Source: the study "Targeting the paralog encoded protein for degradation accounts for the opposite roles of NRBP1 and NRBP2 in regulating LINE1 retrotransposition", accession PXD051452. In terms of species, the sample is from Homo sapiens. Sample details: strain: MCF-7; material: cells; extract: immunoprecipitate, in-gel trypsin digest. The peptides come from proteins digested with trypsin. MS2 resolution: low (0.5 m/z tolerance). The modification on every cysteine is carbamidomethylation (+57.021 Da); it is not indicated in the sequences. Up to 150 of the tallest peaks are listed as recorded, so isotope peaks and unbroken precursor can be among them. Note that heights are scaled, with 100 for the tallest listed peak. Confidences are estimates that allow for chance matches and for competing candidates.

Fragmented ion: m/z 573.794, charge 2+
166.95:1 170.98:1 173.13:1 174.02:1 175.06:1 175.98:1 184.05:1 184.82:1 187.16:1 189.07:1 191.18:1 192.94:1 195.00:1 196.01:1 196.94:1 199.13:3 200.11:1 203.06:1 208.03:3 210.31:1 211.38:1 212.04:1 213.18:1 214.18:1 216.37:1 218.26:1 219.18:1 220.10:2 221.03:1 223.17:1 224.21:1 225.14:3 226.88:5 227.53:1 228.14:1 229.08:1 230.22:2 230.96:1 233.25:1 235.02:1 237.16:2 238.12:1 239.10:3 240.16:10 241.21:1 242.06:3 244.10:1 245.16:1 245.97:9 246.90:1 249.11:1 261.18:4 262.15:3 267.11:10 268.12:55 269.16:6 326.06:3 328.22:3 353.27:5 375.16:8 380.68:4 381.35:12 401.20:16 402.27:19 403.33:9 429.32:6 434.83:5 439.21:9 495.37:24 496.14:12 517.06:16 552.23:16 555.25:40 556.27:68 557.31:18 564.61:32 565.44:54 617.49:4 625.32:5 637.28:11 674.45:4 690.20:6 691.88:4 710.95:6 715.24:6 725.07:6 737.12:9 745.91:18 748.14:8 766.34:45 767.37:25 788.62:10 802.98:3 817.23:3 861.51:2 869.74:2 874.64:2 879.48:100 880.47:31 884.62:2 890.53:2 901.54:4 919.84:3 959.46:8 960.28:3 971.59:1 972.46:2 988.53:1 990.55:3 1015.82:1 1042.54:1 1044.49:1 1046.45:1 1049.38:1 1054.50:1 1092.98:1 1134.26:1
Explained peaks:
| m/z | ion |
|---|---|
| 879.48 | y7 |
| 268.12 | b2 |
| 766.34 | y6 |
| 564.61 | parent-H2O²⁺ |
| 880.47 | y7 13C |
| 767.37 | y6 13C |
| 495.37 | y8-H2O²⁺ |
| 381.35 | b3 |
| 637.28 | y5 |
| 240.16 | a2 |
| 245.97 | y2 |
| 375.16 | y3 |
| 625.32 | b5 |
| 353.27 | a3 |
| 901.54 | b7 |
| 990.55 | y8-NH3 |
| 861.51 | y7-H2O |
What it could be:
1) [+26.0157]-LQIEDFEAR [leaning, 75%]
Measured neutral mass: 1145.573 Da